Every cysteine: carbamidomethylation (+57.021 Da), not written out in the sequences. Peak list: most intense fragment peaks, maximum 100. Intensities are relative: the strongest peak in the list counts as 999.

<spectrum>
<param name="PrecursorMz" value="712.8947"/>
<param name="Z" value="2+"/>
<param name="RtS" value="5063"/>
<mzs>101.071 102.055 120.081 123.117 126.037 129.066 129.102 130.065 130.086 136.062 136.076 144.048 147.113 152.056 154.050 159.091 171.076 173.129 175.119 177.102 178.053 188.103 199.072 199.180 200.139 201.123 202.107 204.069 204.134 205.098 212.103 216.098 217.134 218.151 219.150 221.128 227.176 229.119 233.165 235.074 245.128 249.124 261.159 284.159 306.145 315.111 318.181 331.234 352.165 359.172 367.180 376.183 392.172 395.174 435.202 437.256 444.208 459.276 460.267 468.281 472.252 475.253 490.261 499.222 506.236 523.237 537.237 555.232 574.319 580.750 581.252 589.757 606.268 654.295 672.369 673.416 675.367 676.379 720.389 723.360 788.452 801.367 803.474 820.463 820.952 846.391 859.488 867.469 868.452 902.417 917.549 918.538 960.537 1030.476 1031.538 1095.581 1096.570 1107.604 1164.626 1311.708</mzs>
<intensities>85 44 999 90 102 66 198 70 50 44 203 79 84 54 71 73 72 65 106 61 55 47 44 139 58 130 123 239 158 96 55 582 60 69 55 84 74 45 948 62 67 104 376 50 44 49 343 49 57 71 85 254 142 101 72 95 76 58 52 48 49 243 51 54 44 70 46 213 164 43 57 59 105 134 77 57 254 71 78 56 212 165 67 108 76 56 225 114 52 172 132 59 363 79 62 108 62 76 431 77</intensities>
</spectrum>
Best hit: IFGFTALTVVGDGK 0.99
Modifications: none
Mass error: +2.6 ppm
Explained intensity: 48%
Cleavages seen: 11 of 13
Observed mass: 1423.775 Da
Labelled peaks:
120.081 Imm-F
129.102 y1-H2O
130.086 y1-NH3
147.113 y1
173.129 int. TV-CO
177.102 int. FG-CO
201.123 int. TV
204.134 y2
205.098 int. FG
221.128 int. FT-CO
233.165 a2
249.124 int. FT
261.159 b2
306.145 int. GFT
318.181 b3
352.165 int. FGF
376.183 y4
475.253 y5
574.319 y6
675.367 y7
788.452 y8
859.488 y9
960.537 y10
1107.604 y11
1164.626 y12
Probable second peptide in the scan: TNIDLFEM(ox)IIAK (2+, m/z 712.38): b2 216.098, y2 218.151, y3 331.234, b4 444.208, y7 867.469, y9 1095.581

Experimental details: Proteolysis: trypsin. The mass spectrometer used was Q Exactive HF-X, with HCD as the fragmentation method.